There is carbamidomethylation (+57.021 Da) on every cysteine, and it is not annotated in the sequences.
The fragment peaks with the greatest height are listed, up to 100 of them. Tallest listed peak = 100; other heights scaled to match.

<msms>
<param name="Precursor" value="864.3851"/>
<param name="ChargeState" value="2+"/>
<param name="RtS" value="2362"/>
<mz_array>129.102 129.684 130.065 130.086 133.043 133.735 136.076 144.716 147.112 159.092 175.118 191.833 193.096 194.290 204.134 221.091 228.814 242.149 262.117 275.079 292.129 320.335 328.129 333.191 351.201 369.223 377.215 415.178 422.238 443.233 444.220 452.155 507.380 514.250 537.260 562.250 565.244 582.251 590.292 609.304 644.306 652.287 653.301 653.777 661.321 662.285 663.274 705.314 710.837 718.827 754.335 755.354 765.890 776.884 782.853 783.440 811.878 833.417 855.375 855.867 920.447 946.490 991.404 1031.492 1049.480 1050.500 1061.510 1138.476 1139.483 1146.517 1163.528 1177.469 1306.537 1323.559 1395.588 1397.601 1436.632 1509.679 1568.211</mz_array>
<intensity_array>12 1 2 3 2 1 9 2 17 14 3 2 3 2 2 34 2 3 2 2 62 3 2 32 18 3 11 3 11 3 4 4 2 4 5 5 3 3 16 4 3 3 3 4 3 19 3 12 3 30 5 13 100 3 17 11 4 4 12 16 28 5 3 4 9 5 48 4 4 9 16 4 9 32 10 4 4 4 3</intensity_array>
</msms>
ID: YGALCNESKDEQWK (confidence 0.99)
Mods: only the fixed ones; Elemental formula: C74H110N20O26S; Calculated monoisotopic mass: 1726.7621 Da; Precursor mass error: -3.7 ppm; Cleavages seen: 12 of 13; From protein: Inositol hexakisphosphate and diphosphoinositol-pentakisphosphate kinase 2 (PPIP5K2, O43314); Organism: Homo sapiens; Observed mass: 1726.756 Da; Order taken from the database: E11-Q12
Annotated peaks: y1-H2O (129.102); y1-NH3 (130.086); imm. C(cam) (133.043); imm. Y (136.076); y1 (147.112); imm. W (159.092); a2 (193.096); b2 (221.091); int(GAL) (242.149); int(CN) (275.079); b3 (292.129); y2 (333.191); y3-NH3 (444.220); b5 (565.244); y4 (590.292); y10-NH3++ (653.777); y10++ (662.285); y5 (705.314); y11++ (718.827); y12++ (754.335); y13++ (782.853); y6 (833.417); prec-H2O++ (855.375); prec-NH3++ (855.867); y7 (920.447); y8-H2O (1031.492); y8 (1049.480); b10 (1138.476); b10 isotope (1139.483); y9-NH3 (1146.517); y9 (1163.528); y10-NH3 (1306.537); y10 (1323.559); b12 (1395.588); y11 (1436.632)

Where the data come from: Organism of origin: Homo sapiens. The protein sample was treated with trypsin for digestion. Precursor fragmentation: HCD.